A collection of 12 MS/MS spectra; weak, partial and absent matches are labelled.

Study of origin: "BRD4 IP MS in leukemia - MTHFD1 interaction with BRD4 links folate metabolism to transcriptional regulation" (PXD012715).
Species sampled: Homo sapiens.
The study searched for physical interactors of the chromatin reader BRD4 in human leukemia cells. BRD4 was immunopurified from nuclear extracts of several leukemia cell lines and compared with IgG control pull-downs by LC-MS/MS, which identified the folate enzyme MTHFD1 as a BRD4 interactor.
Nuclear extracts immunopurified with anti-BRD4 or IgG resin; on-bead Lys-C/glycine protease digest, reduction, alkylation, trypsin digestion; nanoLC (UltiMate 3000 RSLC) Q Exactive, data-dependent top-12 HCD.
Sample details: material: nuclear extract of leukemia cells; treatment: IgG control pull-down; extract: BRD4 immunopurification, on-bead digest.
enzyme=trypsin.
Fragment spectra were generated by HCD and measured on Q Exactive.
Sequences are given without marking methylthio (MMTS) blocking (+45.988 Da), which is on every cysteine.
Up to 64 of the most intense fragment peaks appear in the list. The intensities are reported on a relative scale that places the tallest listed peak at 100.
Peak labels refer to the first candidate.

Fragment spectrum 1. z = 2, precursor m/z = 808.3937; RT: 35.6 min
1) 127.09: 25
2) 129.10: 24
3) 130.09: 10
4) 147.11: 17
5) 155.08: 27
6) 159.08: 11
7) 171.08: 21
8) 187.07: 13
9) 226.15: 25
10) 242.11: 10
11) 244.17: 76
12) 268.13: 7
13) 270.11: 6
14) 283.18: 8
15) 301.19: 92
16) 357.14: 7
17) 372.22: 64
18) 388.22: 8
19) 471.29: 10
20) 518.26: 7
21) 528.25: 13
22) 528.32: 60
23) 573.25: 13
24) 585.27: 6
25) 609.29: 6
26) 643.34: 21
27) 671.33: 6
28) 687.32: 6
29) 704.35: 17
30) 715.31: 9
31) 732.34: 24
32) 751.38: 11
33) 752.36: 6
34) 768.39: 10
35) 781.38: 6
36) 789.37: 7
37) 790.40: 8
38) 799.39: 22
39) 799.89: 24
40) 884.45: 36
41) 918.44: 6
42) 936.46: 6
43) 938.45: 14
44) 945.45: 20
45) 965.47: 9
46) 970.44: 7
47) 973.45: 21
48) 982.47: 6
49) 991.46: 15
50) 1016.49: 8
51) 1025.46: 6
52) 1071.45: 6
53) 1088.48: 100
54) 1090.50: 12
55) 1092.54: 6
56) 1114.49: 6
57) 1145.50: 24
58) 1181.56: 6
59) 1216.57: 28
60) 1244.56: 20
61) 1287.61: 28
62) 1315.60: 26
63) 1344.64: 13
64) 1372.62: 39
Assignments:
- 147.11: y1 +K
- 244.17: y2 +P
- 301.19: y3 +G
- 372.22: y4 +A
- 471.29: y5 +V
- 528.32: y6 +G
- 643.34: y7 +D
- 884.45: y10 +P(+15.99)GA
- 751.38: y16^2+
- 528.25: b6
- 585.27: b7 +G
- 732.34: b8 +F
- 973.45: b11 +P(+15.99)GA
- 1088.48: b12 +D
- 1145.50: b13 +G
- 573.25: b13^2+
- 1244.56: b14 +V
- 1315.60: b15 +A
- 1372.62: b16 +G
- 129.10: y1-H2O
- 130.09: y1-NH3
- 226.15: y2-H2O
- 283.18: y3-H2O
- 715.31: b8-NH3
- 1071.45: b12-NH3
- 704.35: a8
- 945.45: a11
- 1216.57: a14
- 1287.61: a15
- 799.39: parent-H2O^2+
- 799.89: parent-NH3^2+
- 127.09: int. GP-CO
- 155.08: int. GP
- 159.08: int. AD-CO
- 171.08: int. GP(+15.99)
- 187.07: int. AD
- 242.11: int. P(+15.99)GA
- 357.14: int. P(+15.99)GAD
Likeliest peptide: GGP(+15.99)GSRGFP(+15.99)GADGVAGPK
Estimated confidence: 70%
Alternatives: none

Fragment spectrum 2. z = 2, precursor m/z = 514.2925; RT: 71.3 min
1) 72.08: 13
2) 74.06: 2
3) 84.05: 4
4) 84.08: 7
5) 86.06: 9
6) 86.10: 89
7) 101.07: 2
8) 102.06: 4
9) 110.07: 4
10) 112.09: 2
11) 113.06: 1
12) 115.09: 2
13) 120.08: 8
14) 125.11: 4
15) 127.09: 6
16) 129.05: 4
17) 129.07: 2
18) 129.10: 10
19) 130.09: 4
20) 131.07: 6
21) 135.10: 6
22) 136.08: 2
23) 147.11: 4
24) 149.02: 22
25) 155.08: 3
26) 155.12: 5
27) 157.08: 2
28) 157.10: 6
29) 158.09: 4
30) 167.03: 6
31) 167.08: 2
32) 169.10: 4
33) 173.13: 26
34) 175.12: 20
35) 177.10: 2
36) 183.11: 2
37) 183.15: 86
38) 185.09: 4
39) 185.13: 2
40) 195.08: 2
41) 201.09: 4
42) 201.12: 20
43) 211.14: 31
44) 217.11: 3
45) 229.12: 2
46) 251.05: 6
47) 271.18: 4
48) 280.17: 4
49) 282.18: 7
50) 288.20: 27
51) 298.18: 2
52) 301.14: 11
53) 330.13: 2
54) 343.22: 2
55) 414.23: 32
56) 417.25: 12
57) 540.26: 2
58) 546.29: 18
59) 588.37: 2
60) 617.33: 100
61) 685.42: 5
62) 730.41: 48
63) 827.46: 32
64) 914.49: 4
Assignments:
- 175.12: y1 +R
- 288.20: y2 +L
- 417.25: y3 +E
- 546.29: y4 +Q(+0.98)
- 617.33: y5 +A
- 730.41: y6 +L
- 827.46: y7 +P
- 414.23: y7^2+
- 914.49: y8 +S
- 201.12: b2 +LS
- 298.18: b3 +P
- 158.09: y1-NH3
- 271.18: y2-NH3
- 183.11: b2-H2O
- 280.17: b3-H2O
- 173.13: a2
- 157.10: int. SP-CO
- 167.08: int. SP-H2O
- 183.15: int. PL-CO
- 185.09: int. SP
- 185.13: int. LA
- 201.09: int. AQ(+0.98)
- 211.14: int. PL
- 282.18: int. PLA
- 330.13: int. AQ(+0.98)E
- 540.26: int. PLAQ(+0.98)E
- 84.05: immonium E-H2O
- 86.10: immonium L/I
- 102.06: immonium E
- 112.09: immonium R-NH3
Likeliest peptide: LSPLAQ(+0.98)ELR
Estimated confidence: 99%
Alternatives: none
Elemental formula: C45H78N12O15; Calculated mass: 1026.5710 Da; Intensity explained: 78%

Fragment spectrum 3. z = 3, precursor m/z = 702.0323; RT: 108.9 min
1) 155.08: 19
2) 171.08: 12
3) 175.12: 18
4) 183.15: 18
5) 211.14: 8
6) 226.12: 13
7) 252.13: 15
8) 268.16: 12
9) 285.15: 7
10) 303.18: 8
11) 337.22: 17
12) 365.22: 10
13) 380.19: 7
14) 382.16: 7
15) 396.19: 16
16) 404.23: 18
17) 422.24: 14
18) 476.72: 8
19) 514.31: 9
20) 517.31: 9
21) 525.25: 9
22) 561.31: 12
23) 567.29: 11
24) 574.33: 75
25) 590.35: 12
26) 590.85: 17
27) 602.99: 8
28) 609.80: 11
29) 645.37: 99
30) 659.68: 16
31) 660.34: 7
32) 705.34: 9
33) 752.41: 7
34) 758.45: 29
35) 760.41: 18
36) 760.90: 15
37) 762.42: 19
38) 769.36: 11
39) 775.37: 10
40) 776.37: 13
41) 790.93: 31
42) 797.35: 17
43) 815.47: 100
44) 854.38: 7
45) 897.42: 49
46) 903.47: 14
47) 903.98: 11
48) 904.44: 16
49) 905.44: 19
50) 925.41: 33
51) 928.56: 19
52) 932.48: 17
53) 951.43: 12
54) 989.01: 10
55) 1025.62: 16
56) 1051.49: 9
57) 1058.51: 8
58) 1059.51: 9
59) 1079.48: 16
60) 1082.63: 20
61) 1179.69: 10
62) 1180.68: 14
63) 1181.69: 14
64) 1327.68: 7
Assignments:
- 175.12: y1 +R
- 303.18: y3 +GA
- 404.23: y4 +T
- 517.31: y5 +I
- 574.33: y6 +G
- 645.37: y7 +A
- 758.45: y8 +I
- 815.47: y9 +G
- 928.56: y10 +L
- 1025.62: y11 +P
- 1082.63: y12 +G
- 1179.69: y13 +P
- 590.35: y13^2+
- 797.35: b9
- 854.38: b10 +G
- 925.41: b11 +A
- 1079.48: b13 +PG
- 1051.49: a13
- 155.08: int. PG
- 171.08: int. P(+15.99)G
- 183.15: int. PL-CO
- 211.14: int. PL
- 226.12: int. GAP
- 252.13: int. PGP
- 268.16: int. GPL
- 365.22: int. PGPL
- 396.19: int. P(+15.99)GAPG
- 422.24: int. PGPLG
- 590.85: y13^2+ isotope
Likeliest peptide: GSP(+15.99)GAQGP(+15.99)P(+15.99)GAPGPLGIAGITGAR
Estimated confidence: 65%
Alternatives: none

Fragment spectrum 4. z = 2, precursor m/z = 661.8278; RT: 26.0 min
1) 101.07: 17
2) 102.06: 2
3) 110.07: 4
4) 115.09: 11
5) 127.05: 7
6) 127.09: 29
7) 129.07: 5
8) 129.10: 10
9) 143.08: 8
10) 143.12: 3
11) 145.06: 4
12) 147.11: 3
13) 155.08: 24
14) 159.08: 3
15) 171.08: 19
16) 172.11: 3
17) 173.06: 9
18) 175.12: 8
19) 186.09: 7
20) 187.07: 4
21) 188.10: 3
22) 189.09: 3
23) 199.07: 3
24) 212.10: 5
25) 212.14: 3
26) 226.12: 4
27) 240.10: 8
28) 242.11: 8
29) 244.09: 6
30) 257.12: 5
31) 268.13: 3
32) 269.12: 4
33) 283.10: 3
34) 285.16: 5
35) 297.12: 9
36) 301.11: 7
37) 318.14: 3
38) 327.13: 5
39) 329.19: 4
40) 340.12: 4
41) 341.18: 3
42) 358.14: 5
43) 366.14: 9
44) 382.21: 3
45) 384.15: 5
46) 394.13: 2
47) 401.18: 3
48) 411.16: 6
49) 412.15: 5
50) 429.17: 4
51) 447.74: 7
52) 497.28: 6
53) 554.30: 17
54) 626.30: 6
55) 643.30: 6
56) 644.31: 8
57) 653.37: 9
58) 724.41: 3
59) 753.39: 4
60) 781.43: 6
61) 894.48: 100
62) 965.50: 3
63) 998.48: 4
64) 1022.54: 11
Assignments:
- 175.12: y1 +R
- 329.19: y3 +GP
- 497.28: y5 +PA
- 554.30: y6 +G
- 653.37: y7 +V
- 894.48: y10 +PGS
- 447.74: y10^2+
- 1022.54: y12 +GA
- 173.06: b2 +GD
- 301.11: b3 +Q
- 358.14: b4 +G
- 429.17: b5 +A
- 283.10: b3-H2O
- 340.12: b4-H2O
- 411.16: b5-H2O
- 412.15: b5-NH3
- 145.06: a2
- 401.18: a5
- 127.09: int. PG-CO
- 129.07: int. GA
- 155.08: int. PG
- 186.09: int. QG
- 226.12: int. GAP
- 242.11: int. PGS
- 244.09: int. DQ
- 257.12: int. QGA
- 341.18: int. PGSV
- 101.07: immonium Q
Likeliest peptide: GDQGAPGSVGPAGPR
Estimated confidence: 99%
Alternatives: none
Elemental formula: C54H87N19O20; Calculated mass: 1321.6375 Da; Intensity explained: 63%

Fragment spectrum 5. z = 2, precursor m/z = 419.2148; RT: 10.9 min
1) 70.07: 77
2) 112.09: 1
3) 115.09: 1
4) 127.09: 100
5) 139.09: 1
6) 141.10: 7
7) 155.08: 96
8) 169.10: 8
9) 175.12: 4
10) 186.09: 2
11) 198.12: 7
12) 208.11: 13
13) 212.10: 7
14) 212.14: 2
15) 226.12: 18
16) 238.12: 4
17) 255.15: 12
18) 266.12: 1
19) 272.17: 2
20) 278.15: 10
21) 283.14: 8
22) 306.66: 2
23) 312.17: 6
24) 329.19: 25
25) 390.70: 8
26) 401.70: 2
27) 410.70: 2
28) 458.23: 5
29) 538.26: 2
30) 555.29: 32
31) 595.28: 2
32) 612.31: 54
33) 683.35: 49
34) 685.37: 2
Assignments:
- 175.12: y1 +R
- 272.17: y2 +P
- 329.19: y3 +G
- 458.23: y4 +Q(+0.98)
- 555.29: y5 +P
- 278.15: y5^2+
- 612.31: y6 +G
- 306.66: y6^2+
- 683.35: y7 +A
- 390.70: y8^2+ +P
- 155.08: b2 +GP
- 226.12: b3 +A
- 283.14: b4 +G
- 255.15: y2-NH3
- 312.17: y3-NH3
- 538.26: y5-NH3
- 595.28: y6-NH3
- 208.11: b3-H2O
- 127.09: a2
- 198.12: a3
- 410.70: parent-NH3^2+
- 141.10: int. PA-CO
- 169.10: int. PA
- 70.07: immonium P
- 112.09: immonium R-NH3
Likeliest peptide: GPAGPQ(+0.98)GPR
Estimated confidence: 99%
Alternatives: none
Elemental formula: C35H56N12O12; Calculated mass: 836.4141 Da; Intensity explained: 96%

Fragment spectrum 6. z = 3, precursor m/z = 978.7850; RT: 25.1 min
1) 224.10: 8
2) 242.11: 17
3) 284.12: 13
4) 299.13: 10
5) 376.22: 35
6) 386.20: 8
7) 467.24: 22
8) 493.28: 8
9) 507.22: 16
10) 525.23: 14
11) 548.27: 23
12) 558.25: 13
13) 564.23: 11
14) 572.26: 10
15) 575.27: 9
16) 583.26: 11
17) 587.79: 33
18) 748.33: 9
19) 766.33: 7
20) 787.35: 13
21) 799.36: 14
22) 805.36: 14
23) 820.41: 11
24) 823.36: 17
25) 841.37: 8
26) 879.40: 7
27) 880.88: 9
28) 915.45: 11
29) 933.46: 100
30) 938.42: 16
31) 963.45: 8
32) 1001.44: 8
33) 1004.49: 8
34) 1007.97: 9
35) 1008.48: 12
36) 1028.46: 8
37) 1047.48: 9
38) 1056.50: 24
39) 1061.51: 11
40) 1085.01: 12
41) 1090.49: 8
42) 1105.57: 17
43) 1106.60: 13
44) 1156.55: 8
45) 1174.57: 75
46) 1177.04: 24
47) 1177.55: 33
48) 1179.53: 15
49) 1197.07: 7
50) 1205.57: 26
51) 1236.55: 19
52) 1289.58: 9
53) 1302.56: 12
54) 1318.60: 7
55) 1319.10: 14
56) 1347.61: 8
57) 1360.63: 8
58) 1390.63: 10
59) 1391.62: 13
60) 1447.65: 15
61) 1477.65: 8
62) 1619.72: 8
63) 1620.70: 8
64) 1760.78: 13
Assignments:
- 376.22: y4
- 548.27: y6 +GD
- 820.41: y9 +GSK
- 933.46: y10 +P(+15.99)
- 467.24: y10^2+
- 1004.49: y11 +A
- 1061.51: y12 +G
- 1174.57: y13 +P(+15.99)
- 587.79: y13^2+
- 1360.63: y15 +GE
- 1447.65: y16 +S
- 1177.55: y26^2+
- 1318.60: y29^2+ +PQG
- 1390.63: y31^2+ +SG
- 242.11: b3 +GPS
- 299.13: b4 +G
- 1760.78: b20
- 880.88: b20^2+
- 1001.44: b23^2+ +P(+15.99)GA
- 915.45: y10-H2O
- 1156.55: y13-H2O
- 1197.07: y27-H2O^2+
- 224.10: b3-H2O
- 507.22: b6-NH3
- 564.23: b7-NH3
- 284.12: int. GP(+15.99)P(+15.99)
- 386.20: int. P(+15.99)GSK
- 558.25: int. P(+15.99)GSKGD
- 1319.10: y29^2+ isotope
Likeliest peptide: GPSGPQGP(+15.99)GGP(+15.99)P(+15.99)GPKGNSGEP(+15.99)GAP(+15.99)GSKGDTGAK
Estimated confidence: 20%
Alternatives: GPSGPQGP(+15.99)GGPP(+15.99)GP(+15.99)KGNSGEP(+15.99)GAP(+15.99)GSKGDTGAK 20%
The doubt is over which residue is modified.

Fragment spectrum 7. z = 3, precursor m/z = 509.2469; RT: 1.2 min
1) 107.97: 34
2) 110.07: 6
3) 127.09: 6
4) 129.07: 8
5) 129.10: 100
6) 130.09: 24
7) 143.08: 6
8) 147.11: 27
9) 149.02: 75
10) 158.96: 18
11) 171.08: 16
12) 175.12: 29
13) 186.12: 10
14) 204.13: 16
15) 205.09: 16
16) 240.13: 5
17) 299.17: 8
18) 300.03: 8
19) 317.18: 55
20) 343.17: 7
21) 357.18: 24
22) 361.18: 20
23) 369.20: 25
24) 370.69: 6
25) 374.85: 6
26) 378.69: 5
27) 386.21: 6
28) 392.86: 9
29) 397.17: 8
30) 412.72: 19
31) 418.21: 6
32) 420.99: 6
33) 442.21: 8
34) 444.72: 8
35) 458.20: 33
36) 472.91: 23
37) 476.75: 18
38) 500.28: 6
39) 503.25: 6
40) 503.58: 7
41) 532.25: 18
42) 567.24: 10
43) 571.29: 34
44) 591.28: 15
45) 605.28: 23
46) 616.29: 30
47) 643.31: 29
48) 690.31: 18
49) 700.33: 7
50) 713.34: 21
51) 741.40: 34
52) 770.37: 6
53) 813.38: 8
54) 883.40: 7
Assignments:
- 147.11: y1 +K
- 204.13: y2 +G
- 317.18: y3 +P(+15.99)
- 503.25: y5 +GE
- 616.29: y6 +P(+15.99)
- 713.34: y7 +P
- 357.18: y7^2+
- 770.37: y8 +G
- 883.40: y9 +P(+15.99)
- 442.21: y9^2+
- 343.17: b3 +EGR
- 458.20: b4 +D
- 643.31: b6 +GK
- 378.69: b7^2+ +P(+15.99)
- 813.38: b8 +G
- 605.28: b12^2+
- 690.31: b14^2+ +P(+15.99)G
- 129.10: y1-H2O
- 130.09: y1-NH3
- 186.12: y2-H2O
- 299.17: y3-H2O
- 532.25: b11-NH3^2+
- 503.58: parent-NH3^3+
- 397.17: int. PP(+15.99)GE
- 567.24: int. P(+15.99)GPP(+15.99)GE
Likeliest peptide: EGRDGKP(+15.99)GPP(+15.99)GEP(+15.99)GK
Estimated confidence: 75%
Alternatives: none

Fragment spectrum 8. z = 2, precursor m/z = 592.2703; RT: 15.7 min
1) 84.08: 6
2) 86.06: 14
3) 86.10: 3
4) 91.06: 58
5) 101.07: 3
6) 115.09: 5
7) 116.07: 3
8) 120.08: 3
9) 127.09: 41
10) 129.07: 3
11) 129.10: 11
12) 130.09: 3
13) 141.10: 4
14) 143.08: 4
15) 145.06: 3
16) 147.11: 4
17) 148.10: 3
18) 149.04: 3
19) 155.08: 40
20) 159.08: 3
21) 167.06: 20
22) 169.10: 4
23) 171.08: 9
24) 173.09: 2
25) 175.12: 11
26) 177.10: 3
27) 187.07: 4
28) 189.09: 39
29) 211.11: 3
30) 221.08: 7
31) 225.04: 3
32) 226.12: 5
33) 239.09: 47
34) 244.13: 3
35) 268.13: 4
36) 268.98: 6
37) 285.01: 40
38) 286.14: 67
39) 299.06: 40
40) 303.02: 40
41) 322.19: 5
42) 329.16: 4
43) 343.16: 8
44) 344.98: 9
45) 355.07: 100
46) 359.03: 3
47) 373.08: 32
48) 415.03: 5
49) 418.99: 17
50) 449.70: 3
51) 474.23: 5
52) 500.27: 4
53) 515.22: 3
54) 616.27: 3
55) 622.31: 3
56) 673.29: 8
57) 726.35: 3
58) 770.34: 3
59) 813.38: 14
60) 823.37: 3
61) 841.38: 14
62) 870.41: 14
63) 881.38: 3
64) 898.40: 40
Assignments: -
Likeliest peptide: no peptide assigned

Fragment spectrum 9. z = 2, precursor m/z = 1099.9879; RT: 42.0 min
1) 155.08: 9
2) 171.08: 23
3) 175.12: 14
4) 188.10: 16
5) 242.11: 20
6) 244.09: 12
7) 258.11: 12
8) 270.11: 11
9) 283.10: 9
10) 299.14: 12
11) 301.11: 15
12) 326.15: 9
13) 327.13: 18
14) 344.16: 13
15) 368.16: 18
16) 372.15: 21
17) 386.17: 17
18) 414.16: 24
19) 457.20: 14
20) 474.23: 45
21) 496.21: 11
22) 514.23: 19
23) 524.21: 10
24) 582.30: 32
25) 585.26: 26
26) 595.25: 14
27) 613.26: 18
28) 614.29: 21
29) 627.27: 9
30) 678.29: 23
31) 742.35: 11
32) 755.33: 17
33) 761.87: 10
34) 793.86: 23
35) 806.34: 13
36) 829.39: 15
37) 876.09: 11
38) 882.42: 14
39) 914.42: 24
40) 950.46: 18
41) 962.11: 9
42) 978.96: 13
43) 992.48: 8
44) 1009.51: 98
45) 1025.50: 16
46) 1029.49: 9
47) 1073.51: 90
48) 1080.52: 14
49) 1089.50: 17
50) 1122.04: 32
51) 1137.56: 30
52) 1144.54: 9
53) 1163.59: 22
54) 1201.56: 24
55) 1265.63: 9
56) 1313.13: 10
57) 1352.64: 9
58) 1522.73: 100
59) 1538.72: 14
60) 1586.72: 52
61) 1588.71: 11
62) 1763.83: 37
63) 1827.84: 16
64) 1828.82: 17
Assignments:
- 175.12: y1 +R
- 474.23: y4 +P(+15.99)GE
- 678.29: y6 +GM(+15.99)
- 806.34: y7 +Q
- 1073.51: y10 +PGL
- 1144.54: y11 +A
- 1201.56: y12 +G
- 1586.72: y16
- 793.86: y16^2+
- 829.39: y17^2+ +A
- 1827.84: y19 +P(+15.99)G
- 914.42: y19^2+
- 244.09: b3 +GDA
- 301.11: b4 +G
- 372.15: b5 +A
- 613.26: b8 +P(+15.99)GA
- 344.16: y3-NH3
- 457.20: y4-NH3
- 614.29: y6-CH4SO
- 742.35: y7-CH4SO
- 1009.51: y10-CH4SO
- 1137.56: y12-CH4SO
- 1265.63: y13-CH4SO
- 1522.73: y16-CH4SO
- 761.87: y16-CH4SO^2+
- 1763.83: y19-CH4SO
- 882.42: y19-CH4SO^2+
- 283.10: b4-H2O
- 524.21: b7-H2O
- 595.25: b8-H2O
- 585.26: a8
- 242.11: int. GAP(+15.99)
- 258.11: int. P(+15.99)GS
- 299.14: int. GAP(+15.99)G
- 386.17: int. P(+15.99)GSQ
- 514.23: int. P(+15.99)GSQGA
Likeliest peptide: GDAGAP(+15.99)GAP(+15.99)GSQGAPGLQGM(+15.99)P(+15.99)GER
Estimated confidence: 75%
Alternatives: none

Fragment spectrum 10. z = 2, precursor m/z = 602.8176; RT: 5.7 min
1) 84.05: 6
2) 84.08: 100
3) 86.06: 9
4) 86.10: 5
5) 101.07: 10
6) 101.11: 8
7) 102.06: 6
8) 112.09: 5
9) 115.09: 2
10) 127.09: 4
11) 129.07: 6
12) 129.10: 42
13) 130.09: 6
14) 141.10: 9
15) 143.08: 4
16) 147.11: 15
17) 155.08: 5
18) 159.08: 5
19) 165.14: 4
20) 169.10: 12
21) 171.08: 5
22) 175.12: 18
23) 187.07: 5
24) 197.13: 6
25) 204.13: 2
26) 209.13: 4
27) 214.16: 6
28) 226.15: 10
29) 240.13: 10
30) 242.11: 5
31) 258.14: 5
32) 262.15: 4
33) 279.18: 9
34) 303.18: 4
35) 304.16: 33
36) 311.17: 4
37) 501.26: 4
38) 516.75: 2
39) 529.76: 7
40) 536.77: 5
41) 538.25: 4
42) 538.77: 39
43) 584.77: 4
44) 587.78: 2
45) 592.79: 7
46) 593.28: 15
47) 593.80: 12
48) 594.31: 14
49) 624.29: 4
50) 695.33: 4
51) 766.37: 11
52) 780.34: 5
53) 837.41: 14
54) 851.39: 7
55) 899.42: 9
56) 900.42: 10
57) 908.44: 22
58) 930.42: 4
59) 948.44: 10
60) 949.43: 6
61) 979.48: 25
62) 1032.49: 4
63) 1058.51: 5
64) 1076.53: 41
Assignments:
- 147.11: y1 +K
- 624.29: y6
- 695.33: y7 +A
- 766.37: y8 +A
- 837.41: y9 +A
- 908.44: y10 +A
- 979.48: y11 +A
- 1076.53: y12 +P
- 538.77: y12^2+
- 226.15: b2 +KP
- 1058.51: b12
- 529.76: b12^2+
- 129.10: y1-H2O
- 130.09: y1-NH3
- 209.13: b2-NH3
- 279.18: b3-H2O
- 101.11: a1
- 593.80: parent-H2O^2+
- 594.31: parent-NH3^2+
- 240.13: int. PAA
- 311.17: int. PAAA
- 84.08: immonium K-NH3
Likeliest peptide: KPAAAAAPGTAEK + a sodium ion in place of a proton (+21.982 Da) (site open)
Estimated confidence: 90%
Alternatives: none

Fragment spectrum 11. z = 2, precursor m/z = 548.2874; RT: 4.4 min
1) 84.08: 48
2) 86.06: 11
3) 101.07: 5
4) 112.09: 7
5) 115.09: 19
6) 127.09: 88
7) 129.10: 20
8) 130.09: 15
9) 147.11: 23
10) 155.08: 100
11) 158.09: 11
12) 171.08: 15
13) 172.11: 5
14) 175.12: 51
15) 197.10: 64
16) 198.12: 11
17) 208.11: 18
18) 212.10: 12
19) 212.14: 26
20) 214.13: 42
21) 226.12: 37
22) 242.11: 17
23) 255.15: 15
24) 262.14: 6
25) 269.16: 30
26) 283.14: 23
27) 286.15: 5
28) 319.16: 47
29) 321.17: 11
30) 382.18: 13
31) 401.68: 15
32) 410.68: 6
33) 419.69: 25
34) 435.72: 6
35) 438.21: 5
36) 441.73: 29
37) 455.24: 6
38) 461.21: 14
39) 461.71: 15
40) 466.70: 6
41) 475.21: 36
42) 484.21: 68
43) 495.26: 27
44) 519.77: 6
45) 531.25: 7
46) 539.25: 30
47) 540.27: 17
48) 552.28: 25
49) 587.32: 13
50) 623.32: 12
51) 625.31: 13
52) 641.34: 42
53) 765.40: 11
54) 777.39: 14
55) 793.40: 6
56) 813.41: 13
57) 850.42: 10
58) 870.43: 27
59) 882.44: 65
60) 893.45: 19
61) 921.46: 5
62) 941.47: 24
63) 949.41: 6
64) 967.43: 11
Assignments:
- 175.12: y1 +R
- 641.34: y7
- 321.17: y7^2+
- 882.44: y10 +P(+15.99)GA
- 441.73: y10^2+
- 214.13: b2 +GR
- 455.24: b5 +P(+15.99)GA
- 625.31: b7 +P(+15.99)G
- 793.40: b9 +PA
- 850.42: b10 +G
- 921.46: b11 +A
- 158.09: y1-NH3
- 286.15: y3-NH3
- 197.10: b2-NH3
- 438.21: b5-NH3
- 765.40: a9
- 226.12: int. GPA
- 242.11: int. P(+15.99)GA
- 283.14: int. GPAG
- 112.09: immonium R-NH3
Likeliest peptide: GRP(+15.99)GAP(+15.99)GPAGAR
Estimated confidence: 75%
Alternatives: none

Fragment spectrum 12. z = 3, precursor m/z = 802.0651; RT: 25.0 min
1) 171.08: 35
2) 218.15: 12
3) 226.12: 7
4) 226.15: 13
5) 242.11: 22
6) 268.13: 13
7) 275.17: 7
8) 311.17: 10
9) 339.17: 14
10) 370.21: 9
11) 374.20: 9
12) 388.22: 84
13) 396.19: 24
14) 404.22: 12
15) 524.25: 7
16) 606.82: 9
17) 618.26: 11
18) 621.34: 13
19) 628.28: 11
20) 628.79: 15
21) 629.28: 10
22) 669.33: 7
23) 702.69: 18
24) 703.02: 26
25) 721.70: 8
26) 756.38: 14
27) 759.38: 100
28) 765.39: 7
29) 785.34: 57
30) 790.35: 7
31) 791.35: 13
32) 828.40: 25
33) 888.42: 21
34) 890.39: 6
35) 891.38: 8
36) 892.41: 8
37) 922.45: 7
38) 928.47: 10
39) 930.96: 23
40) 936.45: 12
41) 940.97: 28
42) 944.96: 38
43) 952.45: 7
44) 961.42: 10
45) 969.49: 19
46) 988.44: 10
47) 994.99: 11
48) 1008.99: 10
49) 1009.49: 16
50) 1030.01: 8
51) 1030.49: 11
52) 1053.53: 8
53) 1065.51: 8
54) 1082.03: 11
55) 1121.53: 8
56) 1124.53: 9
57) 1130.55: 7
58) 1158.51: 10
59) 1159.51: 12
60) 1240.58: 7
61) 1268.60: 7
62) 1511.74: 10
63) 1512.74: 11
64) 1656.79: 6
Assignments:
- 218.15: y2 +AK
- 275.17: y3 +G
- 388.22: y4 +P(+15.99)
- 928.47: y10
- 606.82: y13^2+ +AGR
- 1511.74: y16 +P(+15.99)GE
- 756.38: y16^2+
- 828.40: y18^2+ +GS
- 940.97: y20^2+ +PK
- 969.49: y21^2+ +G
- 1053.53: y23^2+ +PA
- 1082.03: y24^2+ +G
- 721.70: y24^3+
- 1130.55: y25^2+ +P
- 242.11: b3 +GSP
- 396.19: b5 +GP
- 524.25: b7 +AG
- 888.42: b20^2+
- 952.45: b22^2+ +AG
- 1008.99: b23^2+ +L
- 1065.51: b24^2+ +P(+15.99)
- 370.21: y4-H2O
- 226.12: int. GPA
- 339.17: int. SPGP
- 1009.49: b23^2+ isotope
- 1512.74: y16 isotope
Likeliest peptide: GSPGPAGPKGSP(+15.99)GEAGRP(+15.99)GEAGLP(+15.99)GAK
Estimated confidence: 70%
Alternatives: none